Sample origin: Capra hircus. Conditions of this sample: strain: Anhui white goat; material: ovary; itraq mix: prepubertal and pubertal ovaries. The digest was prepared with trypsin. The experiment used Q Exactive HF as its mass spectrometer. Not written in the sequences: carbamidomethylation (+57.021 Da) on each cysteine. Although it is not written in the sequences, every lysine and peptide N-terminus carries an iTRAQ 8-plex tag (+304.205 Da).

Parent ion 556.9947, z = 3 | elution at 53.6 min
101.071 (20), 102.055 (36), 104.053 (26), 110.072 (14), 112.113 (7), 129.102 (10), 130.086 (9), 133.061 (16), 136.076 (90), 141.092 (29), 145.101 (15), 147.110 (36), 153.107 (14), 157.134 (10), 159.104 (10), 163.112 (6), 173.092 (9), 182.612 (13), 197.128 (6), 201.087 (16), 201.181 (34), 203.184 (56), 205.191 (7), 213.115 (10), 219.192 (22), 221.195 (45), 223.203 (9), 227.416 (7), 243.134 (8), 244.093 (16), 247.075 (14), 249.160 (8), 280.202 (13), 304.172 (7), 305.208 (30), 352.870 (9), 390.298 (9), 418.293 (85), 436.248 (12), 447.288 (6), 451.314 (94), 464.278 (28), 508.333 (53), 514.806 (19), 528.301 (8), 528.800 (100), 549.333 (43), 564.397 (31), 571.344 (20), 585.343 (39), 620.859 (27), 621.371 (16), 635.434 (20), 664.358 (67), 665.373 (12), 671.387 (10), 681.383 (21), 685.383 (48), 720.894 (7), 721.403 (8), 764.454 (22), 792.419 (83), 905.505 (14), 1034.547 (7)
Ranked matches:
1) LMDQLEALK, 0.99
Molecular formula: C60[13C]14H129N17[15N]2O21S | Backbone bonds with an ion: 8 of 8 | Order not fixed by the main ion series: none
Peak annotations:
451.314	y1
564.397	y2
635.434	y3
418.293	b1
549.333	b2
664.358	b3
792.419	b4
905.505	b5
1034.547	b6
390.298	a1
101.071	immonium Q
102.055	immonium E
104.053	immonium M
305.208	tag ion